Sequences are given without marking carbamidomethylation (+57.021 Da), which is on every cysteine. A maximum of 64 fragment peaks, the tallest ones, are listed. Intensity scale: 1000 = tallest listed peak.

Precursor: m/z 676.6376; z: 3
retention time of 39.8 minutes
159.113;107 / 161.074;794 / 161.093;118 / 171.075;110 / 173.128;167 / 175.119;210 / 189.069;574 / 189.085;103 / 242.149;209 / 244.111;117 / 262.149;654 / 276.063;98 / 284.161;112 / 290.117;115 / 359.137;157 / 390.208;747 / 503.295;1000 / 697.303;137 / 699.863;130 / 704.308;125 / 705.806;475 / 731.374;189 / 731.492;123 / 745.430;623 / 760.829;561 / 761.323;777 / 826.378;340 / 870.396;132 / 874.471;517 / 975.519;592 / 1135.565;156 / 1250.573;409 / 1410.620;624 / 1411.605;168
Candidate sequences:
1. GMTSLQCDCTEK[+114.0429]LQSR 0.99
Elemental formula: C78H134N26O31S3
Calculated monoisotopic mass: 2026.8870 Da
Mass error: +1.9 ppm
Bond coverage: 12 of 15
Protein's organism: Mus musculus
Fragment matches:
161.074: a2
161.093: internal TS-CO
171.075: internal TS-H2O
175.119: y1
189.069: b2
189.085: internal TS
242.149: internal LQ
262.149: y2
276.063: internal CD
290.117: b3
359.137: b4-H2O
390.208: y3
503.295: y4
697.303: y10-NH3^2
705.806: y10^2
745.430: y5
760.829: y11-H2O^2
761.323: y11-NH3^2
826.378: y12^2
874.471: y6
975.519: y7
1250.573: y9
1410.620: y10

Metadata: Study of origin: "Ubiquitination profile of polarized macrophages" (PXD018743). Sample: Mus musculus. Urea lysis, DTT reduction, iodoacetamide alkylation, trypsin digestion, C18 desalting, K-ε-GG antibody enrichment (PTMScan); nanoLC on 30 cm C18 column, Q Exactive Plus data-dependent top 10, positive mode. Sample conditions: material: macrophages; treatment: vehicle (PBS); extract: K-ε-GG ubiquitin remnant peptide enrichment. Proteins were digested with trypsin. Precursor fragmentation: HCD.